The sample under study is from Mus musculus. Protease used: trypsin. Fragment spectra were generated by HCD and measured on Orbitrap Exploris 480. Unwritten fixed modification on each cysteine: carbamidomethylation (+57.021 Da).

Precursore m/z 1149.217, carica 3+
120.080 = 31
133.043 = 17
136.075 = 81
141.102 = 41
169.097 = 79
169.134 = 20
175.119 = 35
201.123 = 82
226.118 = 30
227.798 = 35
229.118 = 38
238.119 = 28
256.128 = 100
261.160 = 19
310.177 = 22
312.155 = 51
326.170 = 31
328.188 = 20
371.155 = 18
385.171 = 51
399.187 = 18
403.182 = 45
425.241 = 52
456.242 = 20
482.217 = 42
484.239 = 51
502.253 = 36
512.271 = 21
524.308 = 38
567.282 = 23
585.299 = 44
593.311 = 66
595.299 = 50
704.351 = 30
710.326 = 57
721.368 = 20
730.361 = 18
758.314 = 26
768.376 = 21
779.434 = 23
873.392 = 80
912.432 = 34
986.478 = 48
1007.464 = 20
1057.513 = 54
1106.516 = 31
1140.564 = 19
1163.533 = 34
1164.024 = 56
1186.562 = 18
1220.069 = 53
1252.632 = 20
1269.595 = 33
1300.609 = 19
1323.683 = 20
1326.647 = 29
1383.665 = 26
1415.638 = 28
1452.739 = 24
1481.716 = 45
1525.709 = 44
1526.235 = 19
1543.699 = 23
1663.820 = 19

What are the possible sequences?
DLPASPVDLVINCLDCPENAFLRDQPWYK
Assignment confidence: confident
Next best: none found

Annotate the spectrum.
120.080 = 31 imm(F)
133.043 = 17 imm(C(cam))
136.075 = 81 imm(Y)
141.102 = 41 n/a
169.097 = 79 n/a
169.134 = 20 n/a
175.119 = 35 n/a
201.123 = 82 a2
226.118 = 30 n/a
227.798 = 35 n/a
229.118 = 38 b2
238.119 = 28 internal PAS-H2O
256.128 = 100 internal PAS
261.160 = 19 n/a
310.177 = 22 y2
312.155 = 51 internal PVD
326.170 = 31 b3
328.188 = 20 internal VDL
371.155 = 18 n/a
385.171 = 51 n/a
399.187 = 18 internal SPVD
403.182 = 45 n/a
425.241 = 52 internal PVDL
456.242 = 20 n/a
482.217 = 42 n/a
484.239 = 51 b5
502.253 = 36 n/a
512.271 = 21 n/a
524.308 = 38 internal PVDLV
567.282 = 23 internal PASPVD
585.299 = 44 n/a
593.311 = 66 y4
595.299 = 50 n/a
704.351 = 30 y5-NH3
710.326 = 57 n/a
721.368 = 20 y5
730.361 = 18 n/a
758.314 = 26 n/a
768.376 = 21 n/a
779.434 = 23 n/a
873.392 = 80 n/a
912.432 = 34 y14^2+
986.478 = 48 n/a
1007.464 = 20 n/a
1057.513 = 54 n/a
1106.516 = 31 y17^2+
1140.564 = 19 n/a
1163.533 = 34 y18^2+
1164.024 = 56 y18^2+ iso1
1186.562 = 18 n/a
1220.069 = 53 y19^2+
1252.632 = 20 y9
1269.595 = 33 y20^2+
1300.609 = 19 n/a
1323.683 = 20 y10
1326.647 = 29 n/a
1383.665 = 26 y22^2+
1415.638 = 28 n/a
1452.739 = 24 n/a
1481.716 = 45 y24^2+
1525.709 = 44 n/a
1526.235 = 19 n/a
1543.699 = 23 n/a
1663.820 = 19 y13

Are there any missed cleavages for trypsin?
Yes; the enzyme missed 1, after R23.

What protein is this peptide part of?
Enhancer of mRNA-decapping protein 3 (Edc3, Q8K2D3), residues 398 to 426.

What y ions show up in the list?
y2, y4, y5, y9, y10, y13, y14, y17, y18, y19, y20, y22 and y24.

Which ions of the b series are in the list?
b2, b3 and b5.